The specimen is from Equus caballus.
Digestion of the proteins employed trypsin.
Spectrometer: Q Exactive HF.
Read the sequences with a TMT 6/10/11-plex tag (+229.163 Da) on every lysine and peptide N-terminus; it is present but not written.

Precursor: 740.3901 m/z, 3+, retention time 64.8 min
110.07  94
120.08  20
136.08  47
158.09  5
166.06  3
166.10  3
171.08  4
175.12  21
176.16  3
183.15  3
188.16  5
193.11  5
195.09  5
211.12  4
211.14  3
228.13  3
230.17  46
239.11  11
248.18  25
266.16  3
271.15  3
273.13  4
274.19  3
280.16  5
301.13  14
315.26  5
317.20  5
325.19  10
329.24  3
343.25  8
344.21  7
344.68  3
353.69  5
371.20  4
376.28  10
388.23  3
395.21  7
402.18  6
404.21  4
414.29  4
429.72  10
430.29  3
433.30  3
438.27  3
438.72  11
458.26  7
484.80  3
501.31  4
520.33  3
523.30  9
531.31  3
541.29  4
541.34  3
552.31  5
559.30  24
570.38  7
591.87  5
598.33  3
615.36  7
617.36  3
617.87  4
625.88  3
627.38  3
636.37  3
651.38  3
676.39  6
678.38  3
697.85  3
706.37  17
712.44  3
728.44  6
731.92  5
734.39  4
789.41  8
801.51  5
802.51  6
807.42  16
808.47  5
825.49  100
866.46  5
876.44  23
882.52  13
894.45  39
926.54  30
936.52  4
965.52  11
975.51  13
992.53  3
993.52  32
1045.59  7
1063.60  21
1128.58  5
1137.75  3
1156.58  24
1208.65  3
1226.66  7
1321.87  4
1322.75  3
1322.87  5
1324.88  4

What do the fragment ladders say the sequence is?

In neutral form, the 3+ precursor at m/z 740.3901 has a mass of 2218.148 Da.

y series (read from the C-terminus; start 19.018, water plus a proton):
y1 175.12: +156.10 = R
y2 274.19: +99.07 = V
y3 388.23: +114.04 = N
y4 501.31: +113.08 = L/I
y5 615.36: +114.05 = N
y6 728.44: +113.08 = L/I
y7 825.49: +97.05 = P
y8 926.54: +101.05 = T
y9 1063.60: +137.06 = H
y10 1226.66: +163.06 = Y
Subtracting the last y ion from MH+: 992.50 = a gap (residues unknown)

b series (read from the N-terminus; start 1.007, a proton):
b1 344.21: +343.20 = N with the terminal +229.16
b2 458.26: +114.05 = N
b3 559.30: +101.04 = T
b4 706.37: +147.07 = F
b5 807.42: +101.05 = T
b6 894.45: +87.03 = S
b7 993.52: +99.07 = V
b8 1156.58: +163.06 = Y

Matched to NNTFTSVYHTPLNLNVR, 2218.170 Da calc. The steps do not tell L from I, so the letters chosen there are not shown by the ladders.

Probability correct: 99%
Peak annotations: 175.12 y1; 274.19 y2; 388.23 y3; 501.31 y4; 615.36 y5; 728.44 y6; 825.49 y7; 926.54 y8; 1063.60 y9; 1226.66 y10; 344.21 b1; 458.26 b2; 559.30 b3; 706.37 b4; 807.42 b5; 894.45 b6; 993.52 b7; 1156.58 b8; 697.85 b10++; 158.09 y1-NH3; 371.20 y3-NH3; 598.33 y5-NH3; 808.47 y7-NH3; 1045.59 y9-H2O; 523.30 y9-H2O++; 1208.65 y10-H2O; 541.29 b3-H2O; 789.41 b5-H2O; 876.44 b6-H2O; 975.51 b7-H2O; 531.31 a3; 678.38 a4; 866.46 a6; 965.52 a7; 1128.58 a8; 734.39 precursor-H2O+++; 183.15 int PL-CO; 211.12 int HT-CO; 211.14 int PL; 228.13 int LN; 239.11 int HT; 273.13 int YH-CO; 301.13 int YH; 325.19 int PLN; 402.18 int YHT; 438.27 int PLNL; 552.31 int PLNLN; 651.38 int PLNLNV; 110.07 imm. H; 120.08 imm. F; 136.08 imm. Y; 230.17 cleaved tag